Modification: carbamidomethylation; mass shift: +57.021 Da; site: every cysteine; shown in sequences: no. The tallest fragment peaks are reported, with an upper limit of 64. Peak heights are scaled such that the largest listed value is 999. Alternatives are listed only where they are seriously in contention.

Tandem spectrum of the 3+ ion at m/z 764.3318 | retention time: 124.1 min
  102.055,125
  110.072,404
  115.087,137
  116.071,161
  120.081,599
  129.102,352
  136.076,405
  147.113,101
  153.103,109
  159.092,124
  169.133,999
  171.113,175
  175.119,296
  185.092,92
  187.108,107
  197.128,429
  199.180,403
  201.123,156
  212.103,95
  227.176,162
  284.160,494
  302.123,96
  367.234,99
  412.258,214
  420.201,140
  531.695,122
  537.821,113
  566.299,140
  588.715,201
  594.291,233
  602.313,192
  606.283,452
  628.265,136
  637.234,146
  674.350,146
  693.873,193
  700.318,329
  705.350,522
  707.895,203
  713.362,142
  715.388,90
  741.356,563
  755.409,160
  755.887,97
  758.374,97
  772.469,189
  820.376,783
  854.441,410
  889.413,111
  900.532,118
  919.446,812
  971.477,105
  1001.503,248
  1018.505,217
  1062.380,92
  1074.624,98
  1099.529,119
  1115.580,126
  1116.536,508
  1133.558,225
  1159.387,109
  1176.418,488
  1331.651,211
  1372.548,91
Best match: NPDFHGYDS[Formyl]DPVVDVWNMR
Assignment confidence: 0.65
Alternatives: [Formyl]-NPDFHGYDSDPVVDVWNMR (prob. 0.15)
Ion assignments (first sequence):
ion	m/z
y(7)	919.446
y(6)	820.376
imm. F	120.081
y(5)	705.350
b(10)	1176.418
y(4)	606.283
imm. Y	136.076
imm. H	110.072
y(1)	175.119
y(8)-NH3	1001.503
y(8)	1018.505
b(10)^2+	588.715
b(11)^2+	637.234
y(3)	420.201
y(9)	1115.580
imm. W	159.092
b(10)-NH3	1159.387
b(2)	212.103
b(12)	1372.548

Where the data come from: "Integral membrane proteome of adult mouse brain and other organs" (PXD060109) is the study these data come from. Organism: Mus musculus. Conditions of this sample: genotype: wild type; material: heart; extract: integral membrane fraction (carbonate-extracted); time: adult. Proteolytic enzyme: trypsin.